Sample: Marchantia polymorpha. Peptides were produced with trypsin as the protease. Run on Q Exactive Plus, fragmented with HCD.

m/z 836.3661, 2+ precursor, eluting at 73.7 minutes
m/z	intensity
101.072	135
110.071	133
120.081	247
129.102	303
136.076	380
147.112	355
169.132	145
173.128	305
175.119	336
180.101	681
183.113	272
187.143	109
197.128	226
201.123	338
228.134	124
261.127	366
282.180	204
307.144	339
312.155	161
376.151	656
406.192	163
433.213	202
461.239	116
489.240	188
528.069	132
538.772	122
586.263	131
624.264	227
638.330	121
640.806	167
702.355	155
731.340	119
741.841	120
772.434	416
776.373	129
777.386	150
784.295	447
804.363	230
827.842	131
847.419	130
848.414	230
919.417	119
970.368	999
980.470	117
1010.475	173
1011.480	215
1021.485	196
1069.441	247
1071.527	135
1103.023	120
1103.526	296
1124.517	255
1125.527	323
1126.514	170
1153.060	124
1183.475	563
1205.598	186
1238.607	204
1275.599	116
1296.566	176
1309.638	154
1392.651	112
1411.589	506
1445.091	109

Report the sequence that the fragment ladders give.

From precursor m/z 836.3661 and charge 2+, the neutral mass comes to 1670.718 Da.

The y series is read from the C-terminus and starts from water plus a proton (19.018):
y1 147.112: +128.094 = K
y2 307.144: +160.032 = C(+57.02)
y 624.264: +317.120 = maybe M + W; order not shown
y 784.295: +160.031 = C(+57.02)
y 970.368: +186.073 = W
y 1069.441: +99.073 = V
y 1183.475: +114.034 = N
y 1296.566: +113.091 = L/I
y 1411.589: +115.023 = D
How far from the last y ion to MH+? 260.14 = maybe F + L/I, or L/I + M(+15.99), or P + Y; order not shown

b ions: N-terminus first, starting mass one proton (1.007):
b2 261.127: +260.120 = maybe L/I + M(+15.99), or P + Y; order not shown
b3 376.151: +115.024 = D
b4 489.240: +113.089 = L/I
b6 702.355: +213.115 = maybe G + R, or N + V; order not shown

Partial sequence: (260.120 Da)DLNVWC[+57.0215](317.120 Da)C[+57.0215]K. L = Leu or Ile.

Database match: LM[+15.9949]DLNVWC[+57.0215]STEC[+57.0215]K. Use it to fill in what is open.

The gap of 260.120 is LM[+15.9949], calculated 260.119.
The gap of 317.120 is STE, calculated 317.122.
The whole peptide comes to 1670.710 Da, against 1670.718 measured.

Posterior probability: 99%
Peak annotations: y1-H2O = 129.102, y1 = 147.112, b2-CH4SO = 197.128, b2 = 261.127, y2 = 307.144, b3-CH4SO = 312.155, b3 = 376.151, a4 = 461.239, b4 = 489.240, b5-NH3 = 586.263, y5 = 624.264, b6 = 702.355, y6 = 784.295, p-CH4SO++ = 804.363, p-NH3++ = 827.842, y7 = 970.368, y8 = 1069.441, y9 = 1183.475, y10 = 1296.566, y11 = 1411.589